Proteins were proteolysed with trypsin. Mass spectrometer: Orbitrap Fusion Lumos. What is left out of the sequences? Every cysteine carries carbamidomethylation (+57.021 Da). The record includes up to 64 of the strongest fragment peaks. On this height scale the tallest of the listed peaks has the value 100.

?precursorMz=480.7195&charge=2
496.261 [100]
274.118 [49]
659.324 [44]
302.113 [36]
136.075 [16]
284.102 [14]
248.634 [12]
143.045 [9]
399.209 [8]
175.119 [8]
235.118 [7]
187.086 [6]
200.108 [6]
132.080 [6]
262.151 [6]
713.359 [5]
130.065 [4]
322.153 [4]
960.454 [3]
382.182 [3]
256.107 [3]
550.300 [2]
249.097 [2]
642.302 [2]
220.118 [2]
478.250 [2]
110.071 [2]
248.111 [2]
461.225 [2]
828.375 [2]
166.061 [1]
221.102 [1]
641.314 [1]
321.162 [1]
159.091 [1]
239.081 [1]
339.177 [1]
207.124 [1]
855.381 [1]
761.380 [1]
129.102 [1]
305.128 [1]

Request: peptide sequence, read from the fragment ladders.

The precursor at m/z 480.7195, charge 2+, has a neutral mass of 959.424 Da.

y series, reading in from the C-terminus, initial value water plus a proton (19.018):
y1 175.119: +156.101 = R
y2 262.151: +87.032 = S
y3 399.209: +137.058 = H
y4 496.261: +97.052 = P
y5 659.324: +163.063 = Y
How far from the last y ion to MH+? 301.11 = maybe D + W; order not shown

Combined: [gap 301.11]YPHSR. These steps give only the mass of each gap.

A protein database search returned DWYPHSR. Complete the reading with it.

301.11 Da is DW, whose residues add up to 301.106.
The whole peptide comes to 959.425 Da, against 959.424 measured.

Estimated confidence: 0.99
Peak identities:
y1: 175.119
y2: 262.151
y3: 399.209
y4: 496.261
y4^2: 248.634
y5: 659.324
b2: 302.113
y3-NH3: 382.182
y4-H2O: 478.250
y5-H2O: 641.314
y5-NH3: 642.302
y5-H2O^2: 321.162
y6-NH3: 828.375
b2-H2O: 284.102
a2: 274.118
internal PH-CO: 207.124
internal PH: 235.118
Imm-H: 110.071
Imm-Y: 136.075
Imm-W: 159.091